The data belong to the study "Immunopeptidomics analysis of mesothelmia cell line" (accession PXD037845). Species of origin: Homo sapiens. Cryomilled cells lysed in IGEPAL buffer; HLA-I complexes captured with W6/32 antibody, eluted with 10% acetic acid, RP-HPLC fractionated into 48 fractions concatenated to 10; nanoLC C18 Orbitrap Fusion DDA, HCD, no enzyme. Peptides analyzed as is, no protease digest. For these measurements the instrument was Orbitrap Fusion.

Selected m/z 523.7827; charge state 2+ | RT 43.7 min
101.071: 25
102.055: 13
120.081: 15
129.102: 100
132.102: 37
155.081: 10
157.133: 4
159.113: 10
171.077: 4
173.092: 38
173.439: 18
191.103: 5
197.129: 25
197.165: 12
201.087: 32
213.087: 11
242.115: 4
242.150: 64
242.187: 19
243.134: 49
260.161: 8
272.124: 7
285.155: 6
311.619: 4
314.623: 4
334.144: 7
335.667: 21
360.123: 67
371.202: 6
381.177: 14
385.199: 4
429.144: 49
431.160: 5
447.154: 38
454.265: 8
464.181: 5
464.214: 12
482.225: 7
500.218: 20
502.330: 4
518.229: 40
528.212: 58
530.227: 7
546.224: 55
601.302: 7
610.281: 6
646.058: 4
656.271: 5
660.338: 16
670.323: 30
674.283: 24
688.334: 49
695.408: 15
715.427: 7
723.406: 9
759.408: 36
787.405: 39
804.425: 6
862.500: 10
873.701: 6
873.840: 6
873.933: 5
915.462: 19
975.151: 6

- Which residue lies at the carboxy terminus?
  Leucine or isoleucine, written L/I.

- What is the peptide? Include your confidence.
  KIPDM[Oxidation]SVQL (confident, 99%)

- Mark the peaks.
  y1 132.102; y2 260.161; b2 242.187; b4 454.265; b5 601.302; b6 688.334; b7 787.405; b8 915.462; y2-H2O 242.150; y2-NH3 243.134; b6-H2O 670.323; b6-H2O++ 335.667; b7-CH4SO 723.406; b7-H2O++ 385.199; a6 660.338; a7 759.408; M[Oxidation]SV internal 334.144; PDM[Oxidation] internal 360.123; PDM[Oxidation]S internal 447.154; PDM[Oxidation]SV internal 546.224; PDM[Oxidation]SVQ internal 674.283; imm Q 101.071

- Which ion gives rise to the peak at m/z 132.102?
  mz=132.102; ion=y1; description=the last residue (L), charge 1+

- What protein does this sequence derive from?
  MAU2 chromatid cohesion factor homolog (MAU2, Q9Y6X3), residues 531 to 539.

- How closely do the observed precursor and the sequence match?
  The expected m/z is 523.7812, making the error +2.9 ppm.